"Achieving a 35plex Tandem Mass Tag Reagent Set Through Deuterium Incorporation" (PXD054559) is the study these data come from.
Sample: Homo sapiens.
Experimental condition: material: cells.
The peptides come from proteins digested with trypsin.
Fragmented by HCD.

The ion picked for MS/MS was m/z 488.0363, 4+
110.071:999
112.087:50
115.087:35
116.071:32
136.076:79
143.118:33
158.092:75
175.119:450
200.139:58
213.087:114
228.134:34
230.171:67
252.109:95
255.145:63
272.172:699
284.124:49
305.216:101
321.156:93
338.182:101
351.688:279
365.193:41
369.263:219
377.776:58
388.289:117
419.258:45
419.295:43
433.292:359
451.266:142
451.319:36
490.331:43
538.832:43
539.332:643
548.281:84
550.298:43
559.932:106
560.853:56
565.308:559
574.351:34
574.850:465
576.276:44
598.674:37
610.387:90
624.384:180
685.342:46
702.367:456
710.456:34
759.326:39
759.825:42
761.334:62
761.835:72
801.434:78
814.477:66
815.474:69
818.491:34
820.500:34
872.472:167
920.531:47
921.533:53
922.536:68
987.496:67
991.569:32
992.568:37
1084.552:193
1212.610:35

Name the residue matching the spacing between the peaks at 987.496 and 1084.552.
The observed gap, 97.056, agrees with the residue mass of proline (P), 97.053.

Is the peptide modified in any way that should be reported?
Yes. Modification(s): a TMTpro tag on the N-terminus and a TMTpro tag on K1.

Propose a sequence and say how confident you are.
1. (tmtpro)-K(tmtpro)QPDAVHNIYR (confidence 0.99)

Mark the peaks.
175.119	y1
338.182	y2
451.266	y3
565.308	y4
702.367	y5
351.688	y5++
801.434	y6
872.472	y7
987.496	y8
1084.552	y9
1212.610	y10
369.263	b1++
433.292	b2++
539.332	b4++
574.850	b5++
624.384	b6++
158.092	y1-NH3
321.156	y2-NH3
548.281	y4-NH3
685.342	y5-NH3
200.139	int(NI-CO)
213.087	int(PD)
228.134	int(NI)
252.109	int(HN)
284.124	int(PDA)
365.193	int(HNI)
110.071	immonium H
112.087	immonium R-NH3
136.076	immonium Y
305.216	cleaved tag

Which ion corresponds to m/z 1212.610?
The annotation at m/z 1212.610 is y10, which stands for the last 10 residues (QPDAVHNIYR), charge 1+.

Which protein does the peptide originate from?
Oxysterol-binding protein-related protein 1 (OSBPL1A, Q9BXW6), residues 268 to 278.

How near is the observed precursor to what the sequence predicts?
Since the calculated m/z is 488.0358, the error works out to +1.1 ppm.